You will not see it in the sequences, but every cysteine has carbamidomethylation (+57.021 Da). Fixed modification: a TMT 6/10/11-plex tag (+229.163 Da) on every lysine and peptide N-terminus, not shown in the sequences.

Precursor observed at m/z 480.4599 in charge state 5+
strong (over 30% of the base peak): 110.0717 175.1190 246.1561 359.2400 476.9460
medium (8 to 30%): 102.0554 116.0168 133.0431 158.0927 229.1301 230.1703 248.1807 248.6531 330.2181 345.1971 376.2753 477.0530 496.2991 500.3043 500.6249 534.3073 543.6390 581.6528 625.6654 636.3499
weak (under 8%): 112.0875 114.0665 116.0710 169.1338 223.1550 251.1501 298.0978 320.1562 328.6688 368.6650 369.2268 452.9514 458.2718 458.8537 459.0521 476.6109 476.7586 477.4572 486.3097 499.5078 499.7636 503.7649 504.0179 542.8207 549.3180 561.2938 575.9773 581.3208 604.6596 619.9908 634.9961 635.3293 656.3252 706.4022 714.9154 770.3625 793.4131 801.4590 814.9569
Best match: DGTRKPVTDAENCHLAR [almost certain]
Modified residues: only the fixed ones
Elemental formula: C94[13C]8H170N30[15N]2O32S
Calculated mass: 2397.2589 Da
Precursor error: +1.8 ppm
Matched intensity: 74%
Bond coverage: 9 of 16
From protein: Serotransferrin (TF, Q29443)
Position in protein: 591-607
Species: Bos taurus
Measured neutral mass: 2397.263 Da
Assignments: 175.1190 (y1) | 246.1561 (y2) | 359.2400 (y3) | 496.2991 (y4) | 248.6531 (y4++) | 656.3252 (y5) | 328.6688 (y5++) | 345.1971 (b1) | 714.9154 (b9++) | 476.9460 (b9+++) | 500.6249 (b10+++) | 814.9569 (b11++) | 543.6390 (b11+++) | 581.6528 (b12+++) | 634.9961 (b13+++) | 158.0927 (y1-NH3) | 229.1301 (y2-NH3) | 320.1562 (y5-NH3++) | 500.3043 (b5-NH3++) | 706.4022 (b9-NH3++) | 477.0530 (prec-NH3^5) | 223.1550 (internal-HL-CO) | 251.1501 (internal-HL) | 298.0978 (internal-CH) | 102.0554 (E immonium) | 110.0717 (H immonium) | 112.0875 (R-NH3 immonium) | 133.0431 (C(cam) immonium) | 230.1703 (intact tag) | 635.3293 (b13+++ iso1)

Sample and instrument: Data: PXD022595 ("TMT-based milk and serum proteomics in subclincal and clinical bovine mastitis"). Source species: Bos taurus. Experimental condition: material: serum. enzyme=trypsin. Mass spectrometer used: Q Exactive.